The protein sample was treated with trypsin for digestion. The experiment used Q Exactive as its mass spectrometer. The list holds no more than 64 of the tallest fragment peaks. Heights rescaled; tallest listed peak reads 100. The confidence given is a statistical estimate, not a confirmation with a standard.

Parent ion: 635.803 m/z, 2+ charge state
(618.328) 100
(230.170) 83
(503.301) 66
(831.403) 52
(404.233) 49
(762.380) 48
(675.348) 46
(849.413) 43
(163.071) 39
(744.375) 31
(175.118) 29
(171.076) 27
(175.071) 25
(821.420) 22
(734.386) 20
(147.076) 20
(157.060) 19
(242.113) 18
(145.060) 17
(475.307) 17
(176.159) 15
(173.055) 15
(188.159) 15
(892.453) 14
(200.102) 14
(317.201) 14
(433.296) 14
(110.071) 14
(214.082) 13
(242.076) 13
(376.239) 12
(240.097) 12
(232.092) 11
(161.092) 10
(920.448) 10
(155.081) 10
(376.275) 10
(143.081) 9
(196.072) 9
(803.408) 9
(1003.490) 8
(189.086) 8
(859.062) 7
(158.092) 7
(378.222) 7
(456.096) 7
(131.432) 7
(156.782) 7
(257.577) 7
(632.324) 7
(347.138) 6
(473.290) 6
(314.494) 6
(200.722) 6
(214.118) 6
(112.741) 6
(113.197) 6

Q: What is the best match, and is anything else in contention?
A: [TMT6plex]-SSVN[Deamidated]GSSATSSG
Certainty: 0.99

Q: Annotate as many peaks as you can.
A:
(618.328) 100 [b4]
(230.170) 83 [intact tag]
(503.301) 66 [b3]
(831.403) 52 [b7-H2O]
(404.233) 49 [b2]
(762.380) 48 [b6]
(675.348) 46 [b5]
(849.413) 43 [b7]
(163.071) 39 [y2]
(744.375) 31 [b6-H2O]
(175.118) 29 [unassigned]
(171.076) 27 [internal TS-H2O]
(175.071) 25 [internal SS]
(821.420) 22 [a7]
(734.386) 20 [a6]
(147.076) 20 [internal SS-CO]
(157.060) 19 [internal SS-H2O]
(242.113) 18 [unassigned]
(145.060) 17 [y2-H2O]
(475.307) 17 [a3]
(176.159) 15 [unassigned]
(173.055) 15 [internal N[Deamidated]G]
(188.159) 15 [unassigned]
(892.453) 14 [a8]
(200.102) 14 [unassigned]
(317.201) 14 [b1]
(433.296) 14 [unassigned]
(110.071) 14 [unassigned]
(214.082) 13 [unassigned]
(242.076) 13 [unassigned]
(376.239) 12 [a2]
(240.097) 12 [unassigned]
(232.092) 11 [y3-H2O]
(161.092) 10 [internal TS-CO]
(920.448) 10 [b8]
(155.081) 10 [unassigned]
(376.275) 10 [unassigned]
(143.081) 9 [unassigned]
(196.072) 9 [unassigned]
(803.408) 9 [unassigned]
(1003.490) 8 [b9-H2O]
(189.086) 8 [internal TS]
(859.062) 7 [unassigned]
(158.092) 7 [unassigned]
(378.222) 7 [unassigned]
(456.096) 7 [unassigned]
(131.432) 7 [unassigned]
(156.782) 7 [unassigned]
(257.577) 7 [unassigned]
(632.324) 7 [unassigned]
(347.138) 6 [unassigned]
(473.290) 6 [unassigned]
(314.494) 6 [unassigned]
(200.722) 6 [unassigned]
(214.118) 6 [unassigned]
(112.741) 6 [unassigned]
(113.197) 6 [unassigned]

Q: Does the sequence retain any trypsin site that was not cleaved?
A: It has none.

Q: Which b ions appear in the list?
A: b1, b2, b3, b4, b5, b6, b7 and b8.